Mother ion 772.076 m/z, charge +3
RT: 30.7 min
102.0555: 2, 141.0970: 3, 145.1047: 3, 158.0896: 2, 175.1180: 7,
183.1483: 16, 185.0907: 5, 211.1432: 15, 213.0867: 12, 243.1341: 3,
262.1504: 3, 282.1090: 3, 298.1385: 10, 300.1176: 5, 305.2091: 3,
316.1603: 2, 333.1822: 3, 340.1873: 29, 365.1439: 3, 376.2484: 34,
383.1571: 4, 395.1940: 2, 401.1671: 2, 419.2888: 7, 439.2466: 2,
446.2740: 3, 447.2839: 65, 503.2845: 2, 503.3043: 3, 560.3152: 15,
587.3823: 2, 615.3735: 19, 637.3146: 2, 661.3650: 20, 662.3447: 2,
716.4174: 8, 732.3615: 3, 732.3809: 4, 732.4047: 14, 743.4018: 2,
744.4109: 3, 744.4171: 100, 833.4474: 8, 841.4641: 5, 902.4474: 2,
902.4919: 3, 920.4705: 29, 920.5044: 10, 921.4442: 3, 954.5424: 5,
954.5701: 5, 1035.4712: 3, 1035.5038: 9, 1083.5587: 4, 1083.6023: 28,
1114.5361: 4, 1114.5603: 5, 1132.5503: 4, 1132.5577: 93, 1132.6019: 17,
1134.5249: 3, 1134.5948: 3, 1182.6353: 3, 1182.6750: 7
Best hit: (+304.21)-AAPAEPLEVPDSTATGGLASR (prob. 0.99)
Mods: an iTRAQ 8-plex tag on the N-terminus | Monoisotopic mass: 2313.2119 Da | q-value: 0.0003 | Protein: Triokinase/FMN cyclase (TKFC, A0ABI8AB51) | Species: Felis catus | Residues whose order the peaks leave open: P3-A4
Assigned peaks: 102.0555 -> imm E, 158.0896 -> y1-NH3, 175.1180 -> y1, 183.1483 -> internal-PL-CO, 185.0907 -> internal-PD-CO, 211.1432 -> internal-PL, 213.0867 -> internal-PD, 243.1341 -> internal-LE, 262.1504 -> y2, 282.1090 -> internal-PDS-H2O, 298.1385 -> internal-PAE, 300.1176 -> internal-PDS, 305.2091 -> intact tag, 316.1603 -> y3-NH3, 333.1822 -> y3, 340.1873 -> internal-EPL, 376.2484 -> b1, 395.1940 -> internal-PAEP, 401.1671 -> internal-PDST, 419.2888 -> a2, 446.2740 -> y4, 447.2839 -> b2, 503.2845 -> y5, 560.3152 -> y6, 587.3823 -> a4, 615.3735 -> b4, 637.3146 -> internal-PAEPLE, 661.3650 -> y7, 716.4174 -> a5, 732.4047 -> y8, 744.4171 -> b5, 833.4474 -> y9, 841.4641 -> b6, 920.4705 -> y10, 954.5424 -> b7, 1035.5038 -> y11, 1083.6023 -> b8, 1114.5603 -> y12-H2O, 1132.5577 -> y12, 1182.6750 -> b9

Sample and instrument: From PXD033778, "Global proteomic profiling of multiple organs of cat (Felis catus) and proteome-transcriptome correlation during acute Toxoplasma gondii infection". Organism of origin: Felis catus. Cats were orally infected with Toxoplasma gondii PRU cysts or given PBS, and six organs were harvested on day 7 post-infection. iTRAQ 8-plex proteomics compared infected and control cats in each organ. The sample: time: 7 days post-infection. For digestion, trypsin was used. Mass spectrometer: TripleTOF 5600.